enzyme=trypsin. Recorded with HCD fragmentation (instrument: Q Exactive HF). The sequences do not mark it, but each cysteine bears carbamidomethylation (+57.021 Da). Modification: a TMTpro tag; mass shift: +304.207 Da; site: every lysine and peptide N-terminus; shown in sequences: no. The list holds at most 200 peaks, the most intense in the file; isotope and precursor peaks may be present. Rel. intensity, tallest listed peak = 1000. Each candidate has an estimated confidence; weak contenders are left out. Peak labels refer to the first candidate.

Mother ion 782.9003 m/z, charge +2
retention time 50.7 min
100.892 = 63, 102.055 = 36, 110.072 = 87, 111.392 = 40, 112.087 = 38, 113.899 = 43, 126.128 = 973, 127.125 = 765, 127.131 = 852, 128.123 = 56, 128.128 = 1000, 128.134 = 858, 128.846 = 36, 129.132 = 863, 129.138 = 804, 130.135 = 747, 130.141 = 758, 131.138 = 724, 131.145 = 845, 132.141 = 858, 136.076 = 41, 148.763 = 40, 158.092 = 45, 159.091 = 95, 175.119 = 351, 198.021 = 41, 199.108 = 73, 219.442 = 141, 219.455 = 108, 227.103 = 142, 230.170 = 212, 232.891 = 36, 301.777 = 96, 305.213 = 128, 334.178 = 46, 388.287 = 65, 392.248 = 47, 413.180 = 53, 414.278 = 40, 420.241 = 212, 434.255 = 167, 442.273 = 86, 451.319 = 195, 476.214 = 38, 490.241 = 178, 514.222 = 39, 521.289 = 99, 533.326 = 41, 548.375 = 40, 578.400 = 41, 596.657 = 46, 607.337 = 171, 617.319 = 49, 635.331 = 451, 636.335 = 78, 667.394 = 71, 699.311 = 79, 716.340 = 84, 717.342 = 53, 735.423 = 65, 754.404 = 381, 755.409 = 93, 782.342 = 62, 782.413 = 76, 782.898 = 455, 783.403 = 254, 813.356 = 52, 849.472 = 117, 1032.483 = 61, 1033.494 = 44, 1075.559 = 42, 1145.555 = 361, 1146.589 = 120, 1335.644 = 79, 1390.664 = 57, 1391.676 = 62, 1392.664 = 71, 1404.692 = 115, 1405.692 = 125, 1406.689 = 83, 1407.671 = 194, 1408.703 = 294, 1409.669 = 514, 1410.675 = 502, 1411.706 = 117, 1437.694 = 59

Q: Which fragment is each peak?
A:
102.055 → imm. E
112.087 → imm. R-17
126.128 → reporter
127.125 → reporter
127.131 → reporter
128.123 → reporter
128.128 → reporter
128.134 → reporter
129.132 → reporter
129.138 → reporter
130.135 → reporter
130.141 → reporter
131.138 → reporter
131.145 → reporter
132.141 → reporter
158.092 → y_1-17
159.091 → imm. W
175.119 → y_1
305.213 → cleaved tag
392.248 → a_1
413.180 → internal PEW
420.241 → b_1
490.241 → y_3
533.326 → b_2
699.311 → y_5-17
716.340 → y_5
717.342 → y_5 isotope
735.423 → b_4
782.898 → precursor^2
783.403 → precursor^2 isotope
813.356 → y_6-17
849.472 → b_5
1032.483 → y_8
1033.494 → y_8 isotope
1075.559 → b_7
1145.555 → y_9
1390.664 → b_9
1391.676 → b_9 isotope

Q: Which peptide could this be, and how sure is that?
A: DITTNPEWER
Match confidence: 99%